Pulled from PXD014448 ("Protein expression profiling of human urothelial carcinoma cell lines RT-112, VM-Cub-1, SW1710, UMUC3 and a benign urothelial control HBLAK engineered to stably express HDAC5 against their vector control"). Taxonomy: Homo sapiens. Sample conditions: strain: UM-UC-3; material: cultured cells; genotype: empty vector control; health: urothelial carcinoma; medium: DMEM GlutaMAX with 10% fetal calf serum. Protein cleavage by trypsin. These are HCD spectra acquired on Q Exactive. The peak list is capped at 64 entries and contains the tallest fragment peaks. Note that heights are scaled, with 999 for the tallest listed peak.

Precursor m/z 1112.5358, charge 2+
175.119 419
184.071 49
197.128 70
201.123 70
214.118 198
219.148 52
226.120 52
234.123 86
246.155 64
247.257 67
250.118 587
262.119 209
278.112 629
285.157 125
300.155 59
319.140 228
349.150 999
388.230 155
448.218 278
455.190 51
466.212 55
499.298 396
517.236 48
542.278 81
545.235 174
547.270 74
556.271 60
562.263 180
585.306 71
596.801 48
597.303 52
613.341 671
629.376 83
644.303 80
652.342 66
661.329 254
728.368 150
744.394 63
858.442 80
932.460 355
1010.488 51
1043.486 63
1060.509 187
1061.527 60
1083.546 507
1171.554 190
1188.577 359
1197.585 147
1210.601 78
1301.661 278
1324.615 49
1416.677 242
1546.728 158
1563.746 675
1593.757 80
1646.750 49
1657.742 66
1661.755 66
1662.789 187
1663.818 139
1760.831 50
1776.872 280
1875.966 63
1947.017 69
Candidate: [Carbamidomethyl]-GYAVNVFDIQQGFDNPQVR (leaning)
Marked peaks: 349.150 -> b3, 1563.746 -> y13, 613.341 -> y5, 278.112 -> b2, 250.118 -> a2, 175.119 -> y1, 499.298 -> y4, 1188.577 -> y10, 932.460 -> y8, 1776.872 -> y15, 1301.661 -> y11, 448.218 -> b4, 661.329 -> b6, 1416.677 -> y12, 214.118 -> int(VN), 1171.554 -> y10-NH3, 1060.509 -> y9, 562.263 -> b5, 545.235 -> b5-NH3, 1546.728 -> y13-NH3, 728.368 -> y6, 285.157 -> int(AVN), 1593.757 -> b14-H2O, 644.303 -> b6-NH3, 1043.486 -> y9-NH3, 1875.966 -> y16, 226.120 -> int(PQ), 455.190 -> int(DNPQ)